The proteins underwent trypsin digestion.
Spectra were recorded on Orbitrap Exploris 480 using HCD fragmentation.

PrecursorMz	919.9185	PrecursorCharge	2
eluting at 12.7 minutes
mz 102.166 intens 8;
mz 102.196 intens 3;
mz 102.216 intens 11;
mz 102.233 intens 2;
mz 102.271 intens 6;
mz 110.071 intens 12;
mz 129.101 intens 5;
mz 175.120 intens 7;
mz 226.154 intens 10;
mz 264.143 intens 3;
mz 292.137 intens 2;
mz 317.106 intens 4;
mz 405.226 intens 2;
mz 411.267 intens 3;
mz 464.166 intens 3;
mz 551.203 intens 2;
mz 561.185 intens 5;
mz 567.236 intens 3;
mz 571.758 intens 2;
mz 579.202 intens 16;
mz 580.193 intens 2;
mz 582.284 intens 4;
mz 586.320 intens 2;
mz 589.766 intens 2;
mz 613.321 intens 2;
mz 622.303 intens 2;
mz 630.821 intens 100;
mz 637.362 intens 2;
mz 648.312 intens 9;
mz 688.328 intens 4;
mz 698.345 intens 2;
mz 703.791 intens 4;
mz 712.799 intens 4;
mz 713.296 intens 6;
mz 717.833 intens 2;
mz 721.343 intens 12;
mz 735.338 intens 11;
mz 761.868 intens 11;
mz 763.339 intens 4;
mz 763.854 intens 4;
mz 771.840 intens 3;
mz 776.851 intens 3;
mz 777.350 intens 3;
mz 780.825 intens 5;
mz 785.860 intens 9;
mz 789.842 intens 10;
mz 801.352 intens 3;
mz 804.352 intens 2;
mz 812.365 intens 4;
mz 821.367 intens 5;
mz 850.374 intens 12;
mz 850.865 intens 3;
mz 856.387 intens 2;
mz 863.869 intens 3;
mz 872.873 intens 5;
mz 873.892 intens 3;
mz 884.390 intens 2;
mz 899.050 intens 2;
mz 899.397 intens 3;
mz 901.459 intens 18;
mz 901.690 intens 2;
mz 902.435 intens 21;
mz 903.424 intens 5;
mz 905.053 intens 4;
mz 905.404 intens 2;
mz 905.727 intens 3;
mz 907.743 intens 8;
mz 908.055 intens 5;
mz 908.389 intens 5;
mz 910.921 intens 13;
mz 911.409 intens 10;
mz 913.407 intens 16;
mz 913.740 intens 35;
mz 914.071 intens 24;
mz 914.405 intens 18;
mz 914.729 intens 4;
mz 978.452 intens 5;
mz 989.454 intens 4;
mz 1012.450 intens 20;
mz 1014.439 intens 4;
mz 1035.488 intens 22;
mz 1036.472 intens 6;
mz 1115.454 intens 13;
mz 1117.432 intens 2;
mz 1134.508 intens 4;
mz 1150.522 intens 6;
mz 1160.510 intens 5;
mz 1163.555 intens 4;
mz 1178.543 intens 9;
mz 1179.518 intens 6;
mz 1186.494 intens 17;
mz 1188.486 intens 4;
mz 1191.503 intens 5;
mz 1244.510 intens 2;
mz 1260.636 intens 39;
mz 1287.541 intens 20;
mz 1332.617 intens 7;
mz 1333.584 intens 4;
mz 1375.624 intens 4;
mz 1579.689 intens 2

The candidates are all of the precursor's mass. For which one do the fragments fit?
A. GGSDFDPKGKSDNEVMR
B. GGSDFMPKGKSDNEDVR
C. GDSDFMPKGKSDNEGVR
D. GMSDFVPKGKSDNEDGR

GGSDFDPKGKSDNEVMR, option A. Looking at matched b and y ions, we get 15 for A, 4 for B, 2 for C and 2 for D.

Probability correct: 99%
Marked peaks:
175.120	y1
317.106	b4
405.226	y3
561.185	b6-H2O
579.202	b6
622.303	y11-NH3++
630.821	y11++
648.312	y5
688.328	y12++
761.868	y13++
763.339	y6
804.352	b8
850.374	y7
910.921	precursor-H2O++
911.409	precursor-NH3++
978.452	y8
989.454	b10
1035.488	y9
1260.636	y11
1287.541	b13-H2O
Probable co-eluting peptide: LRKCQNCGSSTPGHTACPNCGTYTTR, charge 3, m/z 919.41; its peaks: y6 698.345, y7 801.352, b8 903.424, y9 1012.450, y10 1115.454, b11 1178.543, y11 1186.494, b13 1332.617